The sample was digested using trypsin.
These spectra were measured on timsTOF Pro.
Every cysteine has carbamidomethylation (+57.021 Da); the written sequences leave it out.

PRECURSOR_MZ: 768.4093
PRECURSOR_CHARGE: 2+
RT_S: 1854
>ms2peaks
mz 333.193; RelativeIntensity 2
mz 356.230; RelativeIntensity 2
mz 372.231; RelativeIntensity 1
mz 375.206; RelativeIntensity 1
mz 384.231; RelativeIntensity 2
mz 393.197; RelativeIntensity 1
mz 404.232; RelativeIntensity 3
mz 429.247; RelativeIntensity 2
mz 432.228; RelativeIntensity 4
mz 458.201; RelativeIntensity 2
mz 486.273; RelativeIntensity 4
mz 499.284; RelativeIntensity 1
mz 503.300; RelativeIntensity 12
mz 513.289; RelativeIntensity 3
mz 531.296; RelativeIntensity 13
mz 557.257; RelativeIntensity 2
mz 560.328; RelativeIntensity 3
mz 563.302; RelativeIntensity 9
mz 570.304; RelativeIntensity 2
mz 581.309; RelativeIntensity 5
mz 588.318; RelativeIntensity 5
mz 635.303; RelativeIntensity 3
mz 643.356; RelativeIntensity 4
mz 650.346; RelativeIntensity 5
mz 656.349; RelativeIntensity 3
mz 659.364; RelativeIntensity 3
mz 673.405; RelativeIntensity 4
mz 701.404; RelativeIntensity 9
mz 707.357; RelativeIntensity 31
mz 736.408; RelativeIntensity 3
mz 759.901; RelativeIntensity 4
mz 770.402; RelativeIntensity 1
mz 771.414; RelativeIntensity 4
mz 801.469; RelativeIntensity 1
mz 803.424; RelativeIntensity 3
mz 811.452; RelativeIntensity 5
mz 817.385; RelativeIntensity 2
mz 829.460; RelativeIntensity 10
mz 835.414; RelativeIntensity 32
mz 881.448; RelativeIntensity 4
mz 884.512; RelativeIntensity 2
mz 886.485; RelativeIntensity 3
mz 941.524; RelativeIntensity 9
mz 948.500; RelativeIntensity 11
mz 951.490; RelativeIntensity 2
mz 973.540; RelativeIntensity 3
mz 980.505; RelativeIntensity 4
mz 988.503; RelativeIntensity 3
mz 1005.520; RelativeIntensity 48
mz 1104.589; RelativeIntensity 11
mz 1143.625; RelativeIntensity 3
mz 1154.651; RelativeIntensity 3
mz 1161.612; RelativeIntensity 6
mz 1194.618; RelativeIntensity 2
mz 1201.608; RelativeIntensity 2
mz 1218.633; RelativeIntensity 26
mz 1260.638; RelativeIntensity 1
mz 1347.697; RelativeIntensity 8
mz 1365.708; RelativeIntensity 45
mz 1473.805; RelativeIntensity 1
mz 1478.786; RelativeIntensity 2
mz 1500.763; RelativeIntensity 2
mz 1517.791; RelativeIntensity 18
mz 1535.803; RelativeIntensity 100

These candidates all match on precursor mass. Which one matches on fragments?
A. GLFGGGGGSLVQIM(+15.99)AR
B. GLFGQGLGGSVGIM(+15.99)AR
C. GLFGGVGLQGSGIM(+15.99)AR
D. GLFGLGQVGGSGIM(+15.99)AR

The answer is C.

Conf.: 0.99
Matched peaks:
- p, 1535.803
- y10, 1005.520
- y14, 1365.708
- y8, 835.414
- y7, 707.357
- y13, 1218.633
- b6, 531.296
- a6, 503.300
- y9, 948.500
- y11, 1104.589
- b9, 829.460
- b8, 701.404
- y10-CH4SO, 941.524
- y5, 563.302
- y14-H2O, 1347.697
- y12, 1161.612
- b7, 588.318
- b9-H2O, 811.452
- y12++, 581.309
- b5, 432.228
- y7-CH4SO, 643.356
- p-NH3++, 759.901
- a8, 673.405
- y8-CH4SO, 771.414
- b13, 1143.625
- p-CH4SO++, 736.408
- b6-H2O, 513.289
- a5, 404.232
- y10-NH3, 988.503
- b10, 886.485
- y15, 1478.786
- b7-H2O, 570.304
- y13-NH3, 1201.608
- b4, 375.206
- a9, 801.469
- y3, 393.197